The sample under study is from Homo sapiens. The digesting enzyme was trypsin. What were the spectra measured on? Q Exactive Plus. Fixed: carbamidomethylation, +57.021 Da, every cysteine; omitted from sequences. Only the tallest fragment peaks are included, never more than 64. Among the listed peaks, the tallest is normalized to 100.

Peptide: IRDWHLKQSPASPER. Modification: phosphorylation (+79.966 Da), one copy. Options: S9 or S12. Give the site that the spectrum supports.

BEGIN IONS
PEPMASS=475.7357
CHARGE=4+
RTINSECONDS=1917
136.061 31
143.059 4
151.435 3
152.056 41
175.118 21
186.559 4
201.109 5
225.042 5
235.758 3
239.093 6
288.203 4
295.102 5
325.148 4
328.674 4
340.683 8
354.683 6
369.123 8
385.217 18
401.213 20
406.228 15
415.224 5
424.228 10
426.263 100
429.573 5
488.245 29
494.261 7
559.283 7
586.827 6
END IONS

S9 fits y6^2 at 328.674, y4 at 488.245 and y5 at 559.283; the alternative, S12, fails to. The site is S9, and the peptide is written IRDWHLKQS[Phospho]PASPER.

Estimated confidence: 99%
Matched peaks:
y1 175.118
y3^2 201.109
y6^2 328.674
b5^2 354.683
b3 385.217
y3 401.213
y4 488.245
y5 559.283